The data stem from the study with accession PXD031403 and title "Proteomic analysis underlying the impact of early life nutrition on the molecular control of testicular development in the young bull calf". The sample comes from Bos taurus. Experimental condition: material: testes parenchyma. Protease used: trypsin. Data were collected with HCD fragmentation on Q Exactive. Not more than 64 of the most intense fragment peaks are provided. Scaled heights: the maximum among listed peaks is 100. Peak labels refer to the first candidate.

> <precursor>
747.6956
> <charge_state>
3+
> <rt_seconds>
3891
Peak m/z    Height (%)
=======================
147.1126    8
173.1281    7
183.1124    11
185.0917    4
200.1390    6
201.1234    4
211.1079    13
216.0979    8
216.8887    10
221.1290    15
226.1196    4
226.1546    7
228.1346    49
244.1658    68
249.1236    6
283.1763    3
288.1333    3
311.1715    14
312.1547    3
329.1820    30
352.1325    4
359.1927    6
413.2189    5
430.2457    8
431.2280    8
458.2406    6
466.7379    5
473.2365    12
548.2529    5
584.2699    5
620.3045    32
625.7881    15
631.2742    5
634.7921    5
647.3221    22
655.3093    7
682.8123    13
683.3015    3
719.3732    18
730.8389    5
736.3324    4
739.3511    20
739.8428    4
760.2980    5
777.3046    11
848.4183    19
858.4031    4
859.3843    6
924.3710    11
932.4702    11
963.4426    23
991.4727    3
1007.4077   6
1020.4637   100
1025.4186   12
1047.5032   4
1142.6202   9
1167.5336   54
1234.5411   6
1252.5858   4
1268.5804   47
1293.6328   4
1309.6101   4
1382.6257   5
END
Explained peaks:
ion	m/z
y1+	147.11
b2-H2O+	226.12
y10++	466.74
b11++	655.31
b6+	736.33
y10+	932.47
y11+	1047.50
b11+	1309.61
Putative peptide: DKEEPHPTFLDPSSLAAGDSK [0.60]
Neutral mass: 2240.065 Da
Probably mixed in: LNTFGDEVFNDPK (2+, m/z 748.36): b2+ 228.13, y2+ 244.17, b3+ 329.18, y3+ 359.19, y4+ 473.24, y5+ 620.30, y6+ 719.37, y7+ 848.42, y8+ 963.44, y9+ 1020.46, y10+ 1167.53, y11+ 1268.58, y12+ 1382.63